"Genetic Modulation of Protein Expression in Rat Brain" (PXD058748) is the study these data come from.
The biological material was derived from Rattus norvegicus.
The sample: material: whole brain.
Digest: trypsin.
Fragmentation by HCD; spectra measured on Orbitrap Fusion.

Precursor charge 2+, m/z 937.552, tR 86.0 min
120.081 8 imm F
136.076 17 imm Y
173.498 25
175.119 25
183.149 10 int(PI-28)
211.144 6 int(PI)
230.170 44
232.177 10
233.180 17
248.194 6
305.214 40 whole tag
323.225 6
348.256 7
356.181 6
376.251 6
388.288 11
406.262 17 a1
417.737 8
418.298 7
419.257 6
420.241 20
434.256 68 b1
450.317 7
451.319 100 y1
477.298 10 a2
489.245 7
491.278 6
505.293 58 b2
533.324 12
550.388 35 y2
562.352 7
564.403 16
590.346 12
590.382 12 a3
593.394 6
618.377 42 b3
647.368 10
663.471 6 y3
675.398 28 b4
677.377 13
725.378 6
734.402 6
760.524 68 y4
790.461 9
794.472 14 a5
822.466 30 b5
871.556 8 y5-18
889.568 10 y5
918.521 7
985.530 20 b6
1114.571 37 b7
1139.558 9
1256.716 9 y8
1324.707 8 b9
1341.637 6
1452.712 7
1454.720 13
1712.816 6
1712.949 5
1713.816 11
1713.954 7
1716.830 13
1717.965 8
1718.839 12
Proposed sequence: [TMTpro]-EAIGFYEPIVK[TMTpro] (confident)
Formula: C77[13C]14H142N14[15N]4O23
Monoisotopic mass: 1873.0846 Da
Share of listed intensity explained: 61%
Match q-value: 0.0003
Observed mass: 1873.089 Da
Stretches of unproven order: none